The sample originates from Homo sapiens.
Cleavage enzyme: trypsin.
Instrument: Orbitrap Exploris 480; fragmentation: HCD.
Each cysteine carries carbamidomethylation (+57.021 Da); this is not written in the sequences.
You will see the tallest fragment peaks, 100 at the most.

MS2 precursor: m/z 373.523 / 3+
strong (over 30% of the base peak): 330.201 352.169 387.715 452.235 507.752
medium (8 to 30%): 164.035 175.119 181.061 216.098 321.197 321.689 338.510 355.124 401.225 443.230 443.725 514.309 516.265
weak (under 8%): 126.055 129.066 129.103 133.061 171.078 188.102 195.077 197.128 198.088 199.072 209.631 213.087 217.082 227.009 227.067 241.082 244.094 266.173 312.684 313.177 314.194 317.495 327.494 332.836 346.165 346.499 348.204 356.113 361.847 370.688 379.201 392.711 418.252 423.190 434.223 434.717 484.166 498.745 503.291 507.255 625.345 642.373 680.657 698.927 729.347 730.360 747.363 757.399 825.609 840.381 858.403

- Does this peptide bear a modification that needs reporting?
  No modifications to list.

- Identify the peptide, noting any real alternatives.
  SQEDQLSRR (almost certain)

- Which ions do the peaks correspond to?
  175.119	y1 +R
418.252	y3 +SR
209.631	y3^2
266.173	y4^2 +L
330.201	y5^2 +Q
387.715	y6^2 +D
452.235	y7^2 +E
516.265	y8^2 +Q
216.098	b2 +SQ
314.194	y2-NH3
401.225	y3-NH3
514.309	y4-NH3
642.373	y5-NH3
321.197	y5-H2O^2
321.689	y5-NH3^2
757.399	y6-NH3
379.201	y6-NH3^2
443.230	y7-H2O^2
443.725	y7-NH3^2
507.255	y8-H2O^2
507.752	y8-NH3^2
198.088	b2-H2O
199.072	b2-NH3
188.102	a2
244.094	DQ internal

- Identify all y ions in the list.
  y1, y3, y4, y5, y6, y7 and y8.

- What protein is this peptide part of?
  Charged multivesicular body protein 1a (CHMP1A, Q9HD42), residues 182 to 190.

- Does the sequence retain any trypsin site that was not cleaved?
  missed=1; after R8.